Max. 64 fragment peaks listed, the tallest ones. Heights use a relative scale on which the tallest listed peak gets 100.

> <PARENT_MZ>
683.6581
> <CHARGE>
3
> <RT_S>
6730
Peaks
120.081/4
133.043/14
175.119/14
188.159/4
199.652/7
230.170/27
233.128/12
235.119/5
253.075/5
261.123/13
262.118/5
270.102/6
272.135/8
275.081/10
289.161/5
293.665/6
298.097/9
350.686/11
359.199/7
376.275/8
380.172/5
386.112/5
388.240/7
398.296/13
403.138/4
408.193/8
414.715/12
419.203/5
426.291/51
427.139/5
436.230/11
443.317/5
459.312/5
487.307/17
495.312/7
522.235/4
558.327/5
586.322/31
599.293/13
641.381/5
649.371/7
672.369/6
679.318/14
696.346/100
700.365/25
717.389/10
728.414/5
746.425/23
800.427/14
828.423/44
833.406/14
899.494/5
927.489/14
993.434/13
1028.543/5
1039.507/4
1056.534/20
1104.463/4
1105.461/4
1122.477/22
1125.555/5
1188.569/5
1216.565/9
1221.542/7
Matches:
#1 (tmt)-PVC(cam)NQVEC(cam)HPYFNR: almost certain, 99%
Modified residues: a TMT 6/10/11-plex tag on the N-terminus, carbamidomethylation on C3 and carbamidomethylation on C8 | Molecular formula: C86[13C]4H134N25[15N]O25S2 | Calculated mass: 2047.9559 Da | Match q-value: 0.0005
Labelled peaks:
696.346 y5
426.291 b2
828.423 b5
586.322 b3
230.170 whole tag
700.365 b4
1122.477 y8
1056.534 b7
833.406 y6
927.489 b6
800.427 a5
175.119 y1
679.318 y5-NH3
133.043 imm C(cam)
599.293 y4
398.296 a2
993.434 y7
261.123 int PY
233.128 int PY-CO
436.230 y3
275.081 int C(cam)N
298.097 int C(cam)H
1216.565 b8
272.135 y2-NH3
408.193 int PYF
1221.542 y9
270.102 int C(cam)H-CO
672.369 a4
1188.569 a8
899.494 a6
289.161 y2
235.119 int HP
427.139 int EC(cam)H
1028.543 a7
558.327 a3
262.118 int FN
419.203 y3-NH3
522.235 int PYFN
120.081 imm F
1105.461 y8-NH3
1039.507 b7-NH3
1104.463 y8-H2O
403.138 int C(cam)NQ

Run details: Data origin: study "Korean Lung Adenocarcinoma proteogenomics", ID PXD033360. The origin of the sample is Homo sapiens. Sample details: material: lung tissue; clinical group: never-smoker lung adenocarcinoma without EGFR or ALK alteration; extract: tryptic peptides, high-pH reversed-phase fraction, global proteome; fraction: 13. The peptides come from proteins digested with trypsin. Instrument used: Q Exactive. Fragmentation used: HCD.